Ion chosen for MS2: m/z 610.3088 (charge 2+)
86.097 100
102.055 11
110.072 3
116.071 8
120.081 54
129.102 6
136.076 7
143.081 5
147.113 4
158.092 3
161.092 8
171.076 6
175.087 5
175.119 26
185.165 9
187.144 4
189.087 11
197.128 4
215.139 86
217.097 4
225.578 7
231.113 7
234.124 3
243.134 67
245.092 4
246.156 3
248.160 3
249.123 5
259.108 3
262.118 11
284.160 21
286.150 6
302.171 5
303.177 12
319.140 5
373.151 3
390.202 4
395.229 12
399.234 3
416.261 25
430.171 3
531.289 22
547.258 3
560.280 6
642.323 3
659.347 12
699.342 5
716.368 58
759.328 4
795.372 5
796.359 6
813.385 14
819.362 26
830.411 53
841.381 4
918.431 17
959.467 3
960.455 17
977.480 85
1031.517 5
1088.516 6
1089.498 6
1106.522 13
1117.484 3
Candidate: LEFNGQDLQR
Estimated confidence: almost certain
Mods: none; Formula: C52H82N16O18; Precursor mass error: +3.1 ppm; Explained intensity: 75%; Bond coverage: 9 of 9; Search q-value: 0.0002; Observed mass: 1218.603 Da; Order not shown by the fragments: none
Ions assigned:
- 86.10: Imm-L/I
- 215.14: a2
- 977.48: y8
- 243.13: b2
- 716.37: y6
- 120.08: Imm-F
- 830.41: y7
- 175.12: y1
- 416.26: y3
- 531.29: y4
- 960.46: y8-NH3
- 813.39: y7-NH3
- 1106.52: y9
- 659.35: y5
- 303.18: y2
- 262.12: internal FN
- 102.06: Imm-E
- 1089.50: y9-NH3
- 286.15: y2-NH3
- 1088.52: y9-H2O
- 699.34: y6-NH3
- 319.14: internal FNG
- 390.20: b3
- 642.32: y5-NH3
- 158.09: y1-NH3
- 959.47: y8-H2O
- 234.12: internal FN-CO
- 399.23: y3-NH3

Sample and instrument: Proteins were subjected to digestion with trypsin. Instrument = Q Exactive HF; fragmentation = HCD.